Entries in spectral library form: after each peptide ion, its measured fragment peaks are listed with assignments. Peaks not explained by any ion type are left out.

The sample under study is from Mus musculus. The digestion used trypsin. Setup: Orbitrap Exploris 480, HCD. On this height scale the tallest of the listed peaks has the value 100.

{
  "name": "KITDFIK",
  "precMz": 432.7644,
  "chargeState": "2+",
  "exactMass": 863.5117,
  "data": [[120.081, 75, "imm. F"], [129.102, 100, "y1-18"], [130.086, 27, "y1-17"], [147.113, 48, "y1"], [187.144, 7, "internal IT-28"], [214.191, 5, "a2"], [215.139, 6, "internal IT"], [217.083, 4, "internal TD"], [225.160, 5, "b2-17"], [233.165, 21, "internal FI-28"], [242.188, 6, "b2"], [260.197, 17, "y2"], [261.159, 4, "internal FI"], [330.166, 4, "internal ITD"], [364.151, 18, "internal TDF"], [407.265, 11, "y3"], [424.250, 29, "parent-17^2+"], [441.233, 4, "b4-17"], [458.260, 5, "b4"], [477.235, 11, "internal ITDF"], [522.288, 6, "y4"], [588.299, 6, "b5-17"], [605.327, 14, "b5"], [623.341, 57, "y5"], [718.422, 6, "b6"], [736.424, 47, "y6"]]
}
Confidence: 0.99